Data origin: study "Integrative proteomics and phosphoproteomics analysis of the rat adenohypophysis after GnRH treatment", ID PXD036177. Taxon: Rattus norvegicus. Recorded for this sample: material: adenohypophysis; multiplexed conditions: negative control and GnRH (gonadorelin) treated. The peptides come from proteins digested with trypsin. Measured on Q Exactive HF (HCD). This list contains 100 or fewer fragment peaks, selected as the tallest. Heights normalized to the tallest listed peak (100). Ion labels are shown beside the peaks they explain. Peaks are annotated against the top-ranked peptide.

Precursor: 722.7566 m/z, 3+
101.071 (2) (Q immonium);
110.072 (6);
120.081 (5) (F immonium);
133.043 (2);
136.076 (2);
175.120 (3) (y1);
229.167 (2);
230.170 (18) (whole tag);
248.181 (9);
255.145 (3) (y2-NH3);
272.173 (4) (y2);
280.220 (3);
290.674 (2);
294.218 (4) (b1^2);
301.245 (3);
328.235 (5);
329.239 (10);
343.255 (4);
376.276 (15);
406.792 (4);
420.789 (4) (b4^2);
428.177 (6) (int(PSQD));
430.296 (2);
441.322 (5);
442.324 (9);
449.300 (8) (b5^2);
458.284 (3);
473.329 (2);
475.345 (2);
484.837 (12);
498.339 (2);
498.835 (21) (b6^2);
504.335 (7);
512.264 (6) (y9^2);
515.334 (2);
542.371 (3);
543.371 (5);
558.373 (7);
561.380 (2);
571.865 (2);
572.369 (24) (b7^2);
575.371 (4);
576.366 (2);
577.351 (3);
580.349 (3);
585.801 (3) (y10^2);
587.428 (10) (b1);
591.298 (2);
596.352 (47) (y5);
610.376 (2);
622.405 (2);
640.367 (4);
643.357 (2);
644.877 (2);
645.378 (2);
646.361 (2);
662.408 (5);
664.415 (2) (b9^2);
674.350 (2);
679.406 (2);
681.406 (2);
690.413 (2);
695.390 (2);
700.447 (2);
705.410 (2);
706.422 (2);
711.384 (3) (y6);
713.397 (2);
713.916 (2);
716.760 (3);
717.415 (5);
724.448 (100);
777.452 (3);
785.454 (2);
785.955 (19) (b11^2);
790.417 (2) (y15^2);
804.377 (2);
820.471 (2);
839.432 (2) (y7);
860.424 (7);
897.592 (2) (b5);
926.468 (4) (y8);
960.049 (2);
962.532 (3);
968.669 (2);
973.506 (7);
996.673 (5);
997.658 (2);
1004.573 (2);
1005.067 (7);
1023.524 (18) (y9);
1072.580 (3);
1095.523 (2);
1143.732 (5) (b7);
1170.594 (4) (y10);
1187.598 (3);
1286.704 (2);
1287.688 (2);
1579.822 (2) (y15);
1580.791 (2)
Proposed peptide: (tmt)-K(tmt)PGVGVFPSQDPVQPR
Probability: 0.99
Next best: -
Modifications: a TMT 6/10/11-plex tag on the N-terminus and a TMT 6/10/11-plex tag on K1
Chemical formula: C93[13C]8H162N24[15N]2O26
Monoisotopic mass: 2165.2363 Da
Error: +5.4 ppm
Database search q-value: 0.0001
Protein match: Isoform 2 of Synergin gamma (Synrg, Q9JKC9-2)
Location: 192-207
Order not fixed by the main ion series: P2-V4, P12-Q14